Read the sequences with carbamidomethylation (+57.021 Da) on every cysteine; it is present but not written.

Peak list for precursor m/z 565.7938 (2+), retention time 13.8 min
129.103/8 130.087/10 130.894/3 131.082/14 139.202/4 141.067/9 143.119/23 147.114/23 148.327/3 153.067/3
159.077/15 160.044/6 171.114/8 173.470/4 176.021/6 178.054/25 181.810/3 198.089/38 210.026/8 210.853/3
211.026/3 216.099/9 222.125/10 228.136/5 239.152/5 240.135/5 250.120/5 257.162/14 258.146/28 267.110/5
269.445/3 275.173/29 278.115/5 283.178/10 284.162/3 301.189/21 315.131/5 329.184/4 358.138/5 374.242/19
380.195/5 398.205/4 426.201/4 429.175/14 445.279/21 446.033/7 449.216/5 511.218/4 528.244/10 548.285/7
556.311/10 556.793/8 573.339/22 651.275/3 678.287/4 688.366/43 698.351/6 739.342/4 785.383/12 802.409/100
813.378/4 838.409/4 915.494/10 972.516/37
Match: GTGLNDQAVQK
Reliability: very strong
Other contenders: n/a
Monoisotopic mass: 1129.5728 Da
Precursor mass error: +0.3 ppm
Organism: Kuenenia stuttgartiensis
Observed mass: 1129.573 Da
Residues whose order the peaks leave open: G1-T2
Explained peaks:
mz,ion
129.10,y1-H2O
130.09,y1-NH3
131.08,a2
141.07,b2-H2O
143.12,internal GL-CO
147.11,y1
159.08,b2
171.11,internal GL
198.09,b3-H2O
216.10,b3
228.14,internal LN
257.16,y2-H2O
258.15,y2-NH3
275.17,y2
301.19,a4
315.13,internal DQA
329.18,b4
358.14,internal NDQ
374.24,y3
426.20,b5-NH3
429.18,internal NDQA
445.28,y4
556.31,y5-NH3
556.79,p-H2O(2+)
573.34,y5
688.37,y6
739.34,b8-H2O
785.38,y7-NH3
802.41,y7
838.41,b9-H2O
915.49,y8
972.52,y9

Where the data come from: Source species: Candidatus Kuenenia stuttgartensis. Sample conditions: run type: fraction series; strain: CSTR1; material: cell extract; extract: size exclusion fraction F17 (0.5 mL); fraction: F17. Proteins were cut into peptides with trypsin. Measured on Orbitrap Fusion (HCD).